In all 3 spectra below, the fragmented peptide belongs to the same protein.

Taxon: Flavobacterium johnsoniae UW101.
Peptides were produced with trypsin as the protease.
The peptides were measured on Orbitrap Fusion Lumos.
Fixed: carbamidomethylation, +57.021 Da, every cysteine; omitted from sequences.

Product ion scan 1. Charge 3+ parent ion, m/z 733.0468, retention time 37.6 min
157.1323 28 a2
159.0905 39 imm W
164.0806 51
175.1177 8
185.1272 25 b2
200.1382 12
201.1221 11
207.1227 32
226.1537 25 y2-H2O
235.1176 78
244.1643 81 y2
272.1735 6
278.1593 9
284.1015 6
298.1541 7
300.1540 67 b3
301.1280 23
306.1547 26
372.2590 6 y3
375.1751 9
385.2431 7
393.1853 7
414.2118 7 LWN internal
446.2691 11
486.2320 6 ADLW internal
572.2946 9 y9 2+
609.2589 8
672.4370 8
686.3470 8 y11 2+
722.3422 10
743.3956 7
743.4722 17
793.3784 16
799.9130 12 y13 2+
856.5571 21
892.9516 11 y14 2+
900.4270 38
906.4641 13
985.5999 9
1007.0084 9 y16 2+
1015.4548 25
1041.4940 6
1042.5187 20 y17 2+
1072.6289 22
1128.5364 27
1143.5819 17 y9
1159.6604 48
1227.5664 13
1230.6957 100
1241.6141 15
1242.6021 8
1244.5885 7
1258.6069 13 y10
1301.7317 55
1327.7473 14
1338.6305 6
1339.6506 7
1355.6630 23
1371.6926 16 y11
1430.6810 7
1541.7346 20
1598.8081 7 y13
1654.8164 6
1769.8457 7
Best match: IADLWNIIDGNREEWKPK
Probability: 99%
Lower-ranked matches: -

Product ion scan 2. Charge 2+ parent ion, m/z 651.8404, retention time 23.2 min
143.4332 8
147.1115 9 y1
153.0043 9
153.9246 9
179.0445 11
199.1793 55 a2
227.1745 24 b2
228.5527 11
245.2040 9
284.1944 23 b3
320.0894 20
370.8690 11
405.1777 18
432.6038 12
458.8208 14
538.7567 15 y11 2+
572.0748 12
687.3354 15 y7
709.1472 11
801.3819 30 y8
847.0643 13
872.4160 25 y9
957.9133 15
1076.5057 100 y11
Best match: IIGFANSSHGTAK
Probability: 99%
Lower-ranked matches: -

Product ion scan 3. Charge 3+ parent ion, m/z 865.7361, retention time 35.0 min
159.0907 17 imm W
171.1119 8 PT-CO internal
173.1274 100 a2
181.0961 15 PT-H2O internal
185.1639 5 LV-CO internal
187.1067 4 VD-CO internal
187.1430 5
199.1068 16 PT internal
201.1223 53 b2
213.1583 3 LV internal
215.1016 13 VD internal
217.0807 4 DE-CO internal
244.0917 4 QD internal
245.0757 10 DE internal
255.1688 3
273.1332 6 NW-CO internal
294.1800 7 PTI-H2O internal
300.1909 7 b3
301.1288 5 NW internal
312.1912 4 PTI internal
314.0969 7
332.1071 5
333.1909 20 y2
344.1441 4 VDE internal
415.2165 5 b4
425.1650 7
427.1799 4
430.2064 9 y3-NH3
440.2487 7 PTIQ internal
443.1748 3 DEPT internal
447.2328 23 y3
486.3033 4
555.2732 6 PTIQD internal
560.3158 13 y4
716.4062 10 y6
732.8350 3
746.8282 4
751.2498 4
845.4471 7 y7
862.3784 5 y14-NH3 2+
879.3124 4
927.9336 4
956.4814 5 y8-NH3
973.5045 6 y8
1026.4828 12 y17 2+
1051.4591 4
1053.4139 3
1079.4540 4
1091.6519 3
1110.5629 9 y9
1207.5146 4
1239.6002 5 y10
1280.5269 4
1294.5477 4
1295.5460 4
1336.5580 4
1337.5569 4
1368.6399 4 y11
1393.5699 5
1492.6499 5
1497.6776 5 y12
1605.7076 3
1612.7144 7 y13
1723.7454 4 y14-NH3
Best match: SLVDEPTIQDEEEHQEGVINWK
Probability: 99%
Lower-ranked matches: -

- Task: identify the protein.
  Peptidase subfamily S8A (Fjoh_2639, A5FGK5).

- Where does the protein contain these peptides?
  IIGFANSSHGTAK (123-135), IADLWNIIDGNREEWKPK (136-153), SLVDEPTIQDEEEHQEGVINWK (714-735).

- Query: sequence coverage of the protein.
  The protein has 821 residues and they cover 53 of them (6%).